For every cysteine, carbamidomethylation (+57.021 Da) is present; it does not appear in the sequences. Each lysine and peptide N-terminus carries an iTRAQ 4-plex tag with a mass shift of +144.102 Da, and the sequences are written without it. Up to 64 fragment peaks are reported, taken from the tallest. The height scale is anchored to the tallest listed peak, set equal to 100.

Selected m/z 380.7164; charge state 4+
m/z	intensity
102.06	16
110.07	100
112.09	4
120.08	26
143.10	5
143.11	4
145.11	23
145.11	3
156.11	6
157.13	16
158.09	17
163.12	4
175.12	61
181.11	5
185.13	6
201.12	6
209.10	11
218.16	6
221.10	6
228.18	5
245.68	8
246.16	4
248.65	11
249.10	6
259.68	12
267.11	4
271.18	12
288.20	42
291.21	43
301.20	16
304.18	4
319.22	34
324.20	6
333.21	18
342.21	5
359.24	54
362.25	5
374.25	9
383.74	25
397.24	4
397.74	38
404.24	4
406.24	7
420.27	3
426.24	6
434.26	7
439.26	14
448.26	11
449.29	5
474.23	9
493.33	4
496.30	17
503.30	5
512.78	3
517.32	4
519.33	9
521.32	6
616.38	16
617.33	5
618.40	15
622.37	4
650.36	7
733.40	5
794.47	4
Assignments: y1 175.12, y2 288.20, y3 359.24, y4 496.30, y4^2 248.65, b1 246.16, b2^2 259.68, b3^2 333.21, b4 794.47, b4^2 397.74, b5^2 448.26, b6^2 512.78, y1-17 158.09, y2-17 271.18, y3-17 342.21, b5-18^2 439.26, a1 218.16, int. AL-28 157.13, int. HA-28 181.11, int. AL 185.13, int. HA 209.10, int. EH-18 249.10, int. EH 267.11, int. KF 420.27, int. KFET 650.36, imm E 102.06, imm H 110.07, imm R-17 112.09, imm F 120.08, cleaved tag 145.11
Ranking:
* TKFETEHALR | 99%
Modified residues: only the fixed ones
Calculated mass: 1518.8398 Da
Bond coverage: 9 of 9
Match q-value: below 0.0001
Protein: Keratin, type I cytoskeletal 19 (Krt19, P19001)
Residues: 170-179
Observed mass: 1518.836 Da
Residues whose order the peaks leave open: none

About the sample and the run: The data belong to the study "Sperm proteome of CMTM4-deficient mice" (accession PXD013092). Source organism: Mus musculus. Sample conditions: material: sperm; itraq mix: Cmtm4 knockout and wild type. Protease for the digest: trypsin. Instrument = Q Exactive.